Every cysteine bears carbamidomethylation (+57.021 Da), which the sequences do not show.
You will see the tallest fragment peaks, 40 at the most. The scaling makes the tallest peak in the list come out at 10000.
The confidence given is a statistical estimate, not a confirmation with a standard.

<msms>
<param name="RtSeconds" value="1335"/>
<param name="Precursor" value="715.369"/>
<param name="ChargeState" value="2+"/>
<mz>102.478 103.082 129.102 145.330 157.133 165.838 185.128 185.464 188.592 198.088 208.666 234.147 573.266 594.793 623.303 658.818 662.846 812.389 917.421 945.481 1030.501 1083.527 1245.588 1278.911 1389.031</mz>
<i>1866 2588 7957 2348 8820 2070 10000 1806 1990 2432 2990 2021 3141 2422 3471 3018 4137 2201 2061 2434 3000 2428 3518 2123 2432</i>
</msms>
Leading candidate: LAGSALTDKHSDKS
ID confidence: 99%
Modifications: none | Elemental formula: C59H100N18O23 | Calculated mass: 1428.7209 Da | Cleavages seen: 8 of 13 | Organism: Homo sapiens | Precursor neutral mass: 1428.723 Da | Residues whose order the peaks leave open: S4-A5, T7-K9, H10-D12
Peak assignments:
157.133 a2
185.128 b2
234.147 y2
573.266 y5
594.793 y11++
623.303 y12++
658.818 y13++
662.846 b13++
917.421 y8
1030.501 y9
1083.527 y10-H2O
1245.588 y12

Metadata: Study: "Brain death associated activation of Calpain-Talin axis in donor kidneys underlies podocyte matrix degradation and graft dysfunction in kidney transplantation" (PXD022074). Sample source (organism): Homo sapiens. Recorded for this sample: run type: fraction series; material: kidney cortex biopsy, pooled; fraction: gel slice 05. Peptides were produced with trypsin as the protease. The experiment used Q Exactive HF as its mass spectrometer.